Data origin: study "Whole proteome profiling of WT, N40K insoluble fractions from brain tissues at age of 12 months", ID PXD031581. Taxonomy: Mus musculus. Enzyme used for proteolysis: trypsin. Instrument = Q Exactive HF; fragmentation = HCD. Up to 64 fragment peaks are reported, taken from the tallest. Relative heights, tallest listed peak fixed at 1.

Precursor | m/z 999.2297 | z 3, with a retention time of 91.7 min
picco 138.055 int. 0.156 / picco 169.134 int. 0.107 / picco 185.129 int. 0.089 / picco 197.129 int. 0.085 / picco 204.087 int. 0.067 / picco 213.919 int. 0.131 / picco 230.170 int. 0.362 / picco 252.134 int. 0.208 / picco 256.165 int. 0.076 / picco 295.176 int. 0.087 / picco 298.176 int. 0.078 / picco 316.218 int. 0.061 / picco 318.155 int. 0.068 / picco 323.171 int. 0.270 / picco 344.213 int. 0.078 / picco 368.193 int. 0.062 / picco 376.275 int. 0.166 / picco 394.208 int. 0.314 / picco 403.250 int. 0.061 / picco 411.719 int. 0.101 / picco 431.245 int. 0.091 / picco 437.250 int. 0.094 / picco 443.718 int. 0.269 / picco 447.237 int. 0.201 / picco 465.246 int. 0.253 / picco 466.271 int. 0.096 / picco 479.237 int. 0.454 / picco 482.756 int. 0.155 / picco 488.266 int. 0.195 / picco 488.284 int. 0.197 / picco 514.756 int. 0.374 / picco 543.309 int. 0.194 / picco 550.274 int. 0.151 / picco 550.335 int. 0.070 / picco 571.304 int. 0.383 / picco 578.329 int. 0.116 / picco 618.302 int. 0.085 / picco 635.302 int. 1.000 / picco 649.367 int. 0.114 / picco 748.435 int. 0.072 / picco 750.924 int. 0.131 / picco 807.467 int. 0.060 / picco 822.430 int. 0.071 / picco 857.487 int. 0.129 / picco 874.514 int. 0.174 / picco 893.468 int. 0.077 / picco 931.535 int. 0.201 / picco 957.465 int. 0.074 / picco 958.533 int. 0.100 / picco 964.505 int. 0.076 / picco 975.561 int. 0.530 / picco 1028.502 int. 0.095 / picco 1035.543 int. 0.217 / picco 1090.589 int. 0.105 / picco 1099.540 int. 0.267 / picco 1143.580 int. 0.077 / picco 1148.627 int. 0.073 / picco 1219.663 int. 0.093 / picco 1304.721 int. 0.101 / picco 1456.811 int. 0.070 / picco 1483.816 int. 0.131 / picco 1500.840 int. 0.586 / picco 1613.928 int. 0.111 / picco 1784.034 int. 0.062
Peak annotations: 376.275 [y1] | 874.514 [y5] | 975.561 [y6] | 488.284 [y6 2+] | 1090.589 [y7] | 1304.721 [y9] | 1500.840 [y11] | 750.924 [y11 2+] | 1613.928 [y12] | 807.467 [y12 2+] | 1784.034 [y14] | 344.213 [b1] | 431.245 [b2] | 488.266 [b3] | 635.302 [b4] | 957.465 [b8] | 1028.502 [b9] | 1099.540 [b10] | 857.487 [y5-NH3] | 958.533 [y6-NH3] | 1483.816 [y11-NH3] | 571.304 [b4-CH4SO] | 822.430 [b7-CH4SO] | 893.468 [b8-CH4SO] | 964.505 [b9-CH4SO] | 1035.543 [b10-CH4SO] | 1148.627 [b11-CH4SO] | 1219.663 [b12-CH4SO] | 316.218 [a1] | 403.250 [a2] | 169.134 [internal PV-CO] | 185.129 [internal AI] | 197.129 [internal PV] | 252.134 [internal PPG] | 256.165 [internal AAI] | 298.176 [internal PVT] | 323.171 [internal PPGA] | 368.193 [internal PGAAA] | 394.208 [internal PPGAA] | 465.246 [internal PPGAAA] | 230.170 [whole tag]
Proposed peptides: {"(tmt)-NSGM(ox)PPGAAAIAVLPVTLDTPMNRK(tmt)": "90%"}
PTMs: a TMT 6/10/11-plex tag on the N-terminus, oxidation on M4 and a TMT 6/10/11-plex tag on K25 | Molecular formula: C125[13C]8H225N33[15N]2O38S2 | Mass error: +9.1 ppm | Backbone bonds with an ion: 15 of 24 | Protein match: Dihydropteridine reductase (Qdpr, Q8BVI4) | Protein positions: 165-189 | Observed mass: 2994.667 Da